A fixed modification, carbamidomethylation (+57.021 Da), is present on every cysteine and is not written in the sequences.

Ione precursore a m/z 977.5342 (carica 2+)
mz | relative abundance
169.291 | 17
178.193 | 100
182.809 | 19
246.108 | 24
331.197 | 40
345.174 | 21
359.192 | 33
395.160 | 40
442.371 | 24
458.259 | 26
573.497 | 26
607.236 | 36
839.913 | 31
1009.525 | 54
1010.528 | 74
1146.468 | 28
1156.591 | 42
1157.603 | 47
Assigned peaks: {"1009.525": "y9", "1156.591": "y10", "246.108": "b3", "359.192": "b4", "458.259": "b5", "331.197": "a4", "1157.603": "y10 isotope"}
Sequence: TSGIVIQVFPLHDSEALK
Confidence in the match: 90%
Elemental formula: C89H144N22O27 | Precursor mass error: -1.7 ppm | Explained intensity: 39% | Backbone bonds with an ion: 5 of 17 | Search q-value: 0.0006 | Source protein: Anoctamin-10 (ANO10, Q9NW15) | Residues: 163-180 | Taxon: Homo sapiens | Precursor neutral mass: 1953.054 Da | Cleavage: one end was not made by the enzyme

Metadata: Organism(s): Homo sapiens. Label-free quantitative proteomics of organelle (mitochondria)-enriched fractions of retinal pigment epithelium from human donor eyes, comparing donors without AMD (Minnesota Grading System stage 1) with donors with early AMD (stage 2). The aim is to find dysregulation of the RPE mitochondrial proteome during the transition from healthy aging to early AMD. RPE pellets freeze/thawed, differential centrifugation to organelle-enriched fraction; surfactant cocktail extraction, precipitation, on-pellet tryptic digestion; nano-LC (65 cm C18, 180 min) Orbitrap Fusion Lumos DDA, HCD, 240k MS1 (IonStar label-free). Sample conditions: material: retinal pigment epithelium, organelle-enriched fraction; clinical group: no AMD (Minnesota Grading System stage 1). Enzymatic digestion was performed using trypsin. Spectra from Orbitrap Fusion Lumos.